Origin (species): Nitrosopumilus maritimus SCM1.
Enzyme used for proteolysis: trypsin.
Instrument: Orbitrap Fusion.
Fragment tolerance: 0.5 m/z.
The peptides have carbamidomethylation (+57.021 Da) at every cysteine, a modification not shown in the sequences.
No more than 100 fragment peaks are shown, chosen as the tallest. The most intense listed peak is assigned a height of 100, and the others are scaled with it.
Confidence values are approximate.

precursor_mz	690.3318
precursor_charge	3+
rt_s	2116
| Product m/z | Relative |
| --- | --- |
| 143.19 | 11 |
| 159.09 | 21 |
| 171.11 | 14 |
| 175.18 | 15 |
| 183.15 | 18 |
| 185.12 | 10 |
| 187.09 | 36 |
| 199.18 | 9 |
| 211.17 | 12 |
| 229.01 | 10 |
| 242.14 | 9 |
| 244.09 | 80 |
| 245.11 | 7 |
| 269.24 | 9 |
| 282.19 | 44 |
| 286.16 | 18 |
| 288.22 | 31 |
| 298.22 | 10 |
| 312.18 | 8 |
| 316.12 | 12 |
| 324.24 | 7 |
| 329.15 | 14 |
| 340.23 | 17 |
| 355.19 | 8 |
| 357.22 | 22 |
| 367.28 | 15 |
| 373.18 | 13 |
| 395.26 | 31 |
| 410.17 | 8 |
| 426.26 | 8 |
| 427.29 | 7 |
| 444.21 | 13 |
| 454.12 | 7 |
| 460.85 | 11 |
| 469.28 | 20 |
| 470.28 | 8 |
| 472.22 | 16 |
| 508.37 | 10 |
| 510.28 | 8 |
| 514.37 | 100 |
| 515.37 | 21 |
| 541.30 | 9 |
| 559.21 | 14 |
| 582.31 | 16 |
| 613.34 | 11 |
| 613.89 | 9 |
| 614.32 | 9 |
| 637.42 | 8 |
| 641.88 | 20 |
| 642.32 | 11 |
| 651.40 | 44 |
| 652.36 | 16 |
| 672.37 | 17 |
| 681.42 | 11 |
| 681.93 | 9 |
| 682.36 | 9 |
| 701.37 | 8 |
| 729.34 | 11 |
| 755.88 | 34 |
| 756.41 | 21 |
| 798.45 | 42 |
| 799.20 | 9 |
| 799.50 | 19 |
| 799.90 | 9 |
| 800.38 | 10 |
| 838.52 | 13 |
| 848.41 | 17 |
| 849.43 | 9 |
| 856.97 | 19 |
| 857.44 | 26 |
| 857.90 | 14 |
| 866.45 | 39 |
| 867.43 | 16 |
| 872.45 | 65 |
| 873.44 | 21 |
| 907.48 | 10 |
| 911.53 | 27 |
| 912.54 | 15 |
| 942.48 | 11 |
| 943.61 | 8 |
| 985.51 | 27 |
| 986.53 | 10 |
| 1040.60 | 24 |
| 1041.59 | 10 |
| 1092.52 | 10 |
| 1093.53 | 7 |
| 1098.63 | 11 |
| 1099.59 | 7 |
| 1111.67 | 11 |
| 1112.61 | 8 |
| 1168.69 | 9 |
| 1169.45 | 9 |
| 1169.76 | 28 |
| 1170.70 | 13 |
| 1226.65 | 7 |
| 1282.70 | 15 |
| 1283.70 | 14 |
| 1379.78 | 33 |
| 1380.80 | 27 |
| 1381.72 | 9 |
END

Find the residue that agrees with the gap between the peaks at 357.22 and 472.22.
The gap amounts to 115.00; the matching residue is aspartate (D) at residue mass 115.03.

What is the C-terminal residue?
Arginine (R).

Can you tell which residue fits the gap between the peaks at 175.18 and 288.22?
Delta = 113.04; match: leucine or isoleucine (L/I) (residue mass 113.08).

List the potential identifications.
DAGLDSMPGGGAELFHPEIR
ID confidence: 99%
Other possibilities: nothing close

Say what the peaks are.
175.18 -> y1; 288.22 -> y2; 514.37 -> y4; 651.40 -> y5; 798.45 -> y6; 911.53 -> y7; 1040.60 -> y8; 1111.67 -> y9; 1168.69 -> y10; 613.34 -> y11 2+; 1282.70 -> y12; 641.88 -> y12 2+; 1379.78 -> y13; 755.88 -> y14 2+; 856.97 -> y16 2+; 187.09 -> b2; 244.09 -> b3; 357.22 -> b4; 472.22 -> b5; 559.21 -> b6; 454.12 -> b5-H2O; 541.30 -> b6-H2O; 159.09 -> a2; 444.21 -> a5; 652.36 -> y5 13C; 912.54 -> y7 13C; 1041.59 -> y8 13C; 1112.61 -> y9 13C; 1283.70 -> y12 13C; 1380.80 -> y13 13C

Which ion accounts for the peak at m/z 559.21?
The ion b6 gives the peak at m/z 559.21; it corresponds to the first 6 residues (DAGLDS), charge 1+.

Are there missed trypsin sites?
None present.

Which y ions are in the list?
y1, y2, y4, y5, y6, y7, y8, y9, y10, y11, y12, y13, y14 and y16.

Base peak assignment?
m/z 514.37: y4, the last 4 residues (PEIR), charge 1+.